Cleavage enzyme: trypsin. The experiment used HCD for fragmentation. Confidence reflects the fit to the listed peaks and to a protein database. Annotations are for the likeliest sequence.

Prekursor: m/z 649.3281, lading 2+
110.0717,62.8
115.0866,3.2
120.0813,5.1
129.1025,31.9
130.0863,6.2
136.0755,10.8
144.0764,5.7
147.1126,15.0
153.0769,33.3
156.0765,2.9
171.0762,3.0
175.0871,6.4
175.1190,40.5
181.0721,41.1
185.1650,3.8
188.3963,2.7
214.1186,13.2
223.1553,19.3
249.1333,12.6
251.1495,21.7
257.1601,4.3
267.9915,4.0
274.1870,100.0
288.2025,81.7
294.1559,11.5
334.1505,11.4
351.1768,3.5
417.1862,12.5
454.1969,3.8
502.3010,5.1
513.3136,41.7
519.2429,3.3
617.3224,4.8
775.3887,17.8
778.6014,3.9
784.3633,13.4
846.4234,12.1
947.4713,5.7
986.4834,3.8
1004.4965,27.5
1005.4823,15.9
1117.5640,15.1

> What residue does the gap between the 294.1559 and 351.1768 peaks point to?
Here the gap is 57.0209, a match for glycine (G) with its residue mass of 57.0215.

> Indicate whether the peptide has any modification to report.
Yes, the following: carbamylation on the N-terminus.

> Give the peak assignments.
110.0717 H immonium; 153.0769 a1; 175.1190 y1; 181.0721 b1; 288.2025 y2; 294.1559 b2; 351.1768 b3; 502.3010 y4; 617.3224 y5; 775.3887 y7; 846.4234 y8; 947.4713 y9; 986.4834 y10-H2O; 1004.4965 y10; 1117.5640 y11

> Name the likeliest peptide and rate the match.
#1 [Carbamyl]-HLGTAGTDVDLR - high, 99%

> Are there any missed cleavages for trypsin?
No missed cleavages.

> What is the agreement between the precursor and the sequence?
Theory gives m/z 649.3284; the error is then -0.4 ppm.